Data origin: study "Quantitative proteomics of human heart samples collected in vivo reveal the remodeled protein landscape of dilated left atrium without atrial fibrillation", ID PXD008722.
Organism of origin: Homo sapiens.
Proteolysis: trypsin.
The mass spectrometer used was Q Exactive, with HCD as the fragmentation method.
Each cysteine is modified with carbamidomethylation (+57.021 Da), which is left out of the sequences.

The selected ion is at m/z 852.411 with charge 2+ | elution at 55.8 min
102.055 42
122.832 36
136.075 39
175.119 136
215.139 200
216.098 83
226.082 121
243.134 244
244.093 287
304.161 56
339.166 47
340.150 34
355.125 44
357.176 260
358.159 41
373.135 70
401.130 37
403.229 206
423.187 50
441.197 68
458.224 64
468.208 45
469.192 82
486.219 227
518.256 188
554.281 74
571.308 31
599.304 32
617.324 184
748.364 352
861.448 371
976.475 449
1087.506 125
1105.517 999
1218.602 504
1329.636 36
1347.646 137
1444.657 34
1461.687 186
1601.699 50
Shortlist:
* LQ(+0.98)NEIEDLMVDVER (prob. 98%)
PTMs: deamidation on Q2
Monoisotopic mass: 1702.8084 Da
Intensity explained: 92%
Bond coverage: 12 of 13
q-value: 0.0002
Order taken from the database: L1-Q2
Labelled peaks: 102.055 [E immonium], 175.119 [y1], 215.139 [a2], 216.098 [int(Q(+0.98)N-CO)], 243.134 [b2], 244.093 [int(Q(+0.98)N)], 304.161 [y2], 339.166 [b3-H2O], 340.150 [b3-NH3], 355.125 [int(Q(+0.98)NE-H2O)], 357.176 [b3], 358.159 [int(IED)], 373.135 [int(Q(+0.98)NE)], 403.229 [y3], 458.224 [a4], 468.208 [b4-H2O], 469.192 [b4-NH3], 486.219 [b4], 518.256 [y4], 571.308 [a5], 599.304 [b5], 617.324 [y5], 748.364 [y6], 861.448 [y7], 976.475 [y8], 1087.506 [b9], 1105.517 [y9], 1218.602 [y10], 1329.636 [y11-H2O], 1347.646 [y11], 1444.657 [y12-NH3], 1461.687 [y12]